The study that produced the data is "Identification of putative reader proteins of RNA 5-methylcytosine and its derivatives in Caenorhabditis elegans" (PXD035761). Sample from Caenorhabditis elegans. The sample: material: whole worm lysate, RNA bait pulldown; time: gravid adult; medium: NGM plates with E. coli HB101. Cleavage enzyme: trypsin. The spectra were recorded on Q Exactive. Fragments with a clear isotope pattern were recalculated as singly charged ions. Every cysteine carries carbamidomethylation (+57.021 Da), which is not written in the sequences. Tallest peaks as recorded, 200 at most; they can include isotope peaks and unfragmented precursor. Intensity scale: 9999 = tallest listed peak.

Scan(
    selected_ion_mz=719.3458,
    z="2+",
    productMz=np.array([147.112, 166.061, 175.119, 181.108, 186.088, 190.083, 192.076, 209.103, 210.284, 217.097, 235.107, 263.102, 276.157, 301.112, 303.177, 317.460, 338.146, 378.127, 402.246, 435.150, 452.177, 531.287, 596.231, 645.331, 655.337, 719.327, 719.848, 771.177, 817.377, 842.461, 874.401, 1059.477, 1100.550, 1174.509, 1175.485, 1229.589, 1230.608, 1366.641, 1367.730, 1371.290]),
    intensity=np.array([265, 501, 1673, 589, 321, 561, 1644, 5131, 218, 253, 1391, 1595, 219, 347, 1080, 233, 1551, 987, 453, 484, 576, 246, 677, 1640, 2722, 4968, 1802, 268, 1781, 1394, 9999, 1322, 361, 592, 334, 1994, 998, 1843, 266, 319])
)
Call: AHEEEPIEQVEK
Match probability: 99%
Elemental formula: C61H96N16O24; Cleavages seen: 6 of 11; Protein: 26S rRNA (cytosine-C(5))-methyltransferase nsun-1 (nsun-1, Q9TYV5); Position in protein: 54-65; Protein's organism: Caenorhabditis elegans; Measured neutral mass: 1436.677 Da
Ions assigned: y1 at 147.112; y2 at 276.157; y7 at 842.461; y9 at 1100.550; y10 at 1229.589; y11 at 1366.641; b2 at 209.103; b3 at 338.146; b5 at 596.231; a2 at 181.108